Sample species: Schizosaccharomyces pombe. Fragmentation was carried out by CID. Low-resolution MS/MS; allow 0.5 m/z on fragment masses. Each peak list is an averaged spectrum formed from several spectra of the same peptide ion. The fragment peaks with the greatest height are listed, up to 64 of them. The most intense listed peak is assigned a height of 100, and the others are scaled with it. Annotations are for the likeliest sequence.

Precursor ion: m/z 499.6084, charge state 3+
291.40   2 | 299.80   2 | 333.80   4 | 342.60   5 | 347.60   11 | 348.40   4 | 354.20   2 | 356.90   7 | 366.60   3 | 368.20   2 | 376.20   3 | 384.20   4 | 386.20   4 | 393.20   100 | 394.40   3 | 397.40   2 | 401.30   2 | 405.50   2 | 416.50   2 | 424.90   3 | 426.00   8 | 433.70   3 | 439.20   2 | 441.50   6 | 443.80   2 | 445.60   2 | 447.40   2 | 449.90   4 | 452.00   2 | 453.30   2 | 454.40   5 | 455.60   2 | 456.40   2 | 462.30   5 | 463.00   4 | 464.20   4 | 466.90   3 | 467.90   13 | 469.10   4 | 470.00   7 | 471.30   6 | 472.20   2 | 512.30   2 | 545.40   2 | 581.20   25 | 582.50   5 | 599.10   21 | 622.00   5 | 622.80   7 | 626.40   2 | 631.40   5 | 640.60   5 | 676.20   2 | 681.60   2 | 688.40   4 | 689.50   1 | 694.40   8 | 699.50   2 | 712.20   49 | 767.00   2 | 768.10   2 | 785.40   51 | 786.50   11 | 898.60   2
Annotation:
  688.40 y6
  785.40 y7 +P
  393.20 y7^2
  599.10 b5
  712.20 b6 +L
  426.00 y4-H2O
  581.20 b5-H2O
  347.60 b6-H2O^2
  689.50 y6 isotope
  786.50 y7 isotope
Potential peptides:
1. HNIFSLPEDILAK (confidence 0.99)
Chemical formula: C69H109N17O20; From protein: tRNA endonuclease vms1 (vms1, O74977); Organism: Schizosaccharomyces pombe; Stretches of unproven order: H1-S5, E8-K13